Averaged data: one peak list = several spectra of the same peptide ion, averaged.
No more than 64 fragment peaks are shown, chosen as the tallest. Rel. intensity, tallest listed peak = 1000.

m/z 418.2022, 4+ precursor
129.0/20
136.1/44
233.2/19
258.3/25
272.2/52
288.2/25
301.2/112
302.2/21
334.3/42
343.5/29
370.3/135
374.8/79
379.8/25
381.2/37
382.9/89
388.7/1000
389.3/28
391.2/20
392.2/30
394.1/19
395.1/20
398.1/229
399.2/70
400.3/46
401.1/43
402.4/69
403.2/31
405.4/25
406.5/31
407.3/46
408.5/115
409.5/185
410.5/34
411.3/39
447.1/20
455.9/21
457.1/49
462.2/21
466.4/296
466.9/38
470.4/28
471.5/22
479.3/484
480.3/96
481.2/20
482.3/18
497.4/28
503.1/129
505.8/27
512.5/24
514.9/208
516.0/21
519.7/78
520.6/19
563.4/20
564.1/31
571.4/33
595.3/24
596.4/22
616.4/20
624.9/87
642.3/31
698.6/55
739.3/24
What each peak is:
ion	m/z
y4	479.3
b7^2	466.4
b3-H2O or b9^3	398.1
b8^2	514.9
y6^2	370.3
y8^2 or y12^3	503.1
b2	301.2
y4 isotope	480.3
b10^2	624.9
y9^2	571.4
y5	642.3
y6	739.3
Shortlist: {"YHDLHHQPYGFQK": "confident"}
Modifications: none
Chemical formula: C78H104N22O20
Monoisotopic mass: 1668.7797 Da
Bond coverage: 6 of 12
Protein match: Sphingolipid C4-hydroxylase sur2 (sur2, O94298)
Protein's organism: Schizosaccharomyces pombe

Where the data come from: Sample origin: Schizosaccharomyces pombe. Peptides were fragmented with CID. Fragment m/z values are accurate only to about 0.5.